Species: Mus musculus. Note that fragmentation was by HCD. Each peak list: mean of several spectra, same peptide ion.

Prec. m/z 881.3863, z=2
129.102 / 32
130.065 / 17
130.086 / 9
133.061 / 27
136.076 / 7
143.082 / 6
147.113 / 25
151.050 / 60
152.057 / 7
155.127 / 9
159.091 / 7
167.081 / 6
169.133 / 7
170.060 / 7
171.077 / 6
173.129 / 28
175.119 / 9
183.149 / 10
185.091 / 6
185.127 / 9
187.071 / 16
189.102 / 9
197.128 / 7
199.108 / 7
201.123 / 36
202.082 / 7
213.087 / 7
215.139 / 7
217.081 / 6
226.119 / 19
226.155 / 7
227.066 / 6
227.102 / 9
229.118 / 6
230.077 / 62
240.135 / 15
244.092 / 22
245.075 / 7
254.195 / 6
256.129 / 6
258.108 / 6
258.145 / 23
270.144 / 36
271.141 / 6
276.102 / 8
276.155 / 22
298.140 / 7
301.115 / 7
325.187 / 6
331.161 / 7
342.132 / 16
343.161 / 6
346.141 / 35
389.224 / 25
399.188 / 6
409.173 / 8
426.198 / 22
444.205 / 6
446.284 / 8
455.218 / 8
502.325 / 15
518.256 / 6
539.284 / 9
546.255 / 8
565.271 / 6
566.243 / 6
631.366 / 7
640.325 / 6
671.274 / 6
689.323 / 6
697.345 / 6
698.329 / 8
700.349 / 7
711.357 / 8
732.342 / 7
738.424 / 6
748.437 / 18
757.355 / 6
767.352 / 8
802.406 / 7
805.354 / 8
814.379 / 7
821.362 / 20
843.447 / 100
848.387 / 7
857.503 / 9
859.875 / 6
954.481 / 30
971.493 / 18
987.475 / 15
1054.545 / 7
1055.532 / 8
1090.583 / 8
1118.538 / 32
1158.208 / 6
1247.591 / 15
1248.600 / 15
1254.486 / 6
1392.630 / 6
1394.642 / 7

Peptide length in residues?
The peptide has 14 residues.

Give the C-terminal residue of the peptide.
The residue is lysine (K).

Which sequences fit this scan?
SLS[Phospho]FEM[Oxidation]QPDELLEK, probability 95%

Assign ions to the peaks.
129.102 y1-H2O | 130.086 y1-NH3 | 147.113 y1 | 173.129 a2 | 201.123 b2 | 258.145 y2-H2O | 270.144 b3-H3PO4 | 276.155 y2 | 342.132 int PDE | 455.218 int PDEL | 502.325 y4 | 546.255 b5-H3PO4 | 631.366 y5 | 689.323 y11-NH3 2+ | 697.345 int PDELLE | 732.342 y12-H3PO4 2+ | 843.447 y7 | 954.481 y8-NH3 | 971.493 y8 | 1054.545 y9-CH4SO | 1055.532 y9-CH4SO iso1 | 1118.538 y9 | 1247.591 y10 | 1248.600 y10 iso1 | 1394.642 y11